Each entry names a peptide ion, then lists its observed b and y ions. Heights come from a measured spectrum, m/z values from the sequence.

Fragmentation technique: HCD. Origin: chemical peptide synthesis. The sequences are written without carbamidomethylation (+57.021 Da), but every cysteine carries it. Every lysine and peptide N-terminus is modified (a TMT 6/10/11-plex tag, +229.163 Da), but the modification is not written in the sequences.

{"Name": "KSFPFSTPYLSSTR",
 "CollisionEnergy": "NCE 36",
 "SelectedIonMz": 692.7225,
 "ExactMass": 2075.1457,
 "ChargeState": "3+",
 "data": {"175.12": [22, "y1"],"276.17": [4, "y2"],"294.22": [11, "b1^2"],"337.73": [34, "b2^2"],"363.20": [4, "y3"],"411.27": [100, "b3^2"],"412.22": [12, "y7^2"],"450.23": [15, "y4"],"459.79": [14, "b4^2"],"462.74": [2, "y8^2"],"533.33": [46, "b5^2"],"563.31": [22, "y5"],"576.84": [49, "b6^2"],"587.43": [8, "b1"],"627.37": [47, "b7^2"],"674.46": [12, "b2"],"726.38": [21, "y6"],"757.43": [24, "b9^2"],"813.97": [6, "b10^2"],"821.53": [21, "b3"],"823.43": [95, "y7"],"857.48": [4, "b11^2"],"924.48": [21, "y8"],"951.52": [6, "b13^2"],"1011.51": [41, "y9"],"1065.65": [4, "b5"],"1152.68": [8, "b6"],"1158.58": [21, "y10"],"1253.73": [8, "b7"],"1255.63": [63, "y11"],"1402.70": [6, "y12"],"1489.73": [9, "y13"]}}

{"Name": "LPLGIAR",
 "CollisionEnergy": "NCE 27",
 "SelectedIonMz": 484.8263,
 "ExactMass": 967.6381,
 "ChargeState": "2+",
 "data": {"175.12": [48, "y1"],"246.16": [2, "y2"],"313.70": [3, "y6^2"],"343.25": [100, "b1"],"416.26": [4, "y4"],"553.39": [6, "b3"],"610.41": [20, "b4"],"626.40": [98, "y6"],"723.50": [22, "b5"],"794.53": [25, "b6"]}}

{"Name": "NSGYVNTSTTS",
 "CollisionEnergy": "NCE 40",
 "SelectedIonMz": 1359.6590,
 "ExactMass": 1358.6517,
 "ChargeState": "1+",
 "data": {"207.10": [2, "y2"],"344.21": [51, "b1"],"431.25": [40, "b2"],"488.27": [100, "b3"],"651.33": [79, "b4"],"750.40": [19, "b5"],"864.44": [15, "b6"],"965.49": [2, "b7"]}}

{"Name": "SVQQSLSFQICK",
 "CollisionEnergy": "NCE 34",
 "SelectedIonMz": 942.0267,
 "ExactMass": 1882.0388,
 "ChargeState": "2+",
 "data": {"317.20": [74, "b1"],"376.28": [60, "y1"],"416.27": [66, "b2"],"536.31": [100, "y2"],"544.33": [65, "b3"],"649.39": [51, "y3"],"672.39": [58, "b4"],"759.42": [55, "b5"],"777.45": [33, "y4"],"872.50": [41, "b6"],"924.52": [37, "y5"],"959.54": [33, "b7"],"1011.55": [53, "y6"],"1106.60": [14, "b8"],"1124.63": [20, "y7"],"1211.67": [25, "y8"],"1234.66": [27, "b9"],"1339.72": [11, "y9"],"1347.75": [12, "b10"],"1467.78": [10, "y10"],"1507.78": [2, "b11"],"1566.85": [4, "y11"]}}

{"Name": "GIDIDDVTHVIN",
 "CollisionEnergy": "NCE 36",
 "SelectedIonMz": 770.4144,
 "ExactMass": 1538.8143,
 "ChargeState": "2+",
 "data": {"133.06": [4, "y1"],"246.14": [5, "y2"],"287.19": [6, "b1"],"345.21": [1, "y3"],"400.28": [9, "b2"],"482.27": [9, "y4"],"515.30": [42, "b3"],"583.32": [3, "y5"],"598.31": [100, "b9^2"],"628.39": [15, "b4"],"647.85": [29, "b10^2"],"704.39": [5, "b11^2"],"743.41": [26, "b5"],"858.44": [82, "b6"],"957.51": [38, "b7"],"1058.56": [86, "b8"],"1195.62": [2, "b9"]}}